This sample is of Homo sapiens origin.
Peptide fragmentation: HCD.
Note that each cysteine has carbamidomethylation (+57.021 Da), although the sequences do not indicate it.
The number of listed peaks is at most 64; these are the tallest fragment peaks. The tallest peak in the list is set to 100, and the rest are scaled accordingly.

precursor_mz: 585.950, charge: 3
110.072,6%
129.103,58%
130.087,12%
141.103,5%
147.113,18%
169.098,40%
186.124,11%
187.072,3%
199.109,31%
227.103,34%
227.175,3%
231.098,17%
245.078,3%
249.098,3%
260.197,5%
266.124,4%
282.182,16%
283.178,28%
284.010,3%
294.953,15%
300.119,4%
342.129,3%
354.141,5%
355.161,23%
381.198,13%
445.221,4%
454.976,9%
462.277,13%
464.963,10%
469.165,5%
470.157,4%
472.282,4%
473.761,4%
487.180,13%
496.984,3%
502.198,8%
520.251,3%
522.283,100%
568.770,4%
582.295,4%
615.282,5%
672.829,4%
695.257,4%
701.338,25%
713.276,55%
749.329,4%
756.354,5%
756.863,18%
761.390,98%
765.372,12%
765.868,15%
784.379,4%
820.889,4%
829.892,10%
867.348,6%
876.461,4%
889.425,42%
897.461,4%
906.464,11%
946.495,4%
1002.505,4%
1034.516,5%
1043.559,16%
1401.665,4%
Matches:
1) PEQGGEDPGKPSDAMLK: very likely
Modified residues: none; Molecular formula: C73H118N20O28S; Monoisotopic mass: 1754.8145 Da; Matched intensity: 70%; Protein's organism: Homo sapiens; Residues whose order the peaks leave open: G5-D7, P11-D13, A14-M15
Peak annotations: y1-H2O 129.10, y1-NH3 130.09, y1 147.11, internal GK 186.12, internal GE 187.07, a2 199.11, b2 227.10, internal ED 245.08, y2 260.20, internal PGK 283.18, internal PSD 300.12, internal EDP 342.13, b3 355.16, y7++ 381.20, y4 462.28, y9++ 473.76, internal PSDAM 502.20, y10++ 522.28, internal PSDAML 615.28, y13++ 672.83, y14++ 701.34, b7 713.28, y15-NH3++ 756.86, y7 761.39, y15++ 765.37, y15++ isotope 765.87, y16-H2O++ 820.89, y16++ 829.89, b9 867.35, y10 1043.56, y14 1401.67